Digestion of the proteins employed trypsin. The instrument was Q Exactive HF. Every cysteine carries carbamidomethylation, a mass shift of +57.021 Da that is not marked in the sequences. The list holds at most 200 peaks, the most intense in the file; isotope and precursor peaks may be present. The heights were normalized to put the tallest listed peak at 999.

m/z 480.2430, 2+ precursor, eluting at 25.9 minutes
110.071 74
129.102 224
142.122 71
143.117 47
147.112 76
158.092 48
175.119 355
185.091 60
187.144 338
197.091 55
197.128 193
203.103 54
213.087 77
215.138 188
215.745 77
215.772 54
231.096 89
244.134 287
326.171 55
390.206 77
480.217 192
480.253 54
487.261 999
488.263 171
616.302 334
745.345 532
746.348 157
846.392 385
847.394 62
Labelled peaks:
487.261,y5
745.345,y7
846.392,y8
175.119,y1
187.144,a2
616.302,y6
244.134,y5^2+
197.128,b2-H2O
215.138,b2
488.263,y5 13C
746.348,y7 13C
231.096,internal-TE
390.206,y4
213.087,internal-TE-H2O
847.394,y8 13C
326.171,b3-H2O
203.103,internal-TE-CO
158.092,y1-NH3
Best match: ITEEPASGR
How sure: 99%
Mods: none
Formula: C39H66N12O16
Matched intensity: 82%
Bond coverage: 6 of 8
Protein: Vitellogenin (AWC38_SpisGene2954, A0A2B4SSW5)
Cleavage: one end was not made by the enzyme
Order not shown by the fragments: A6-G8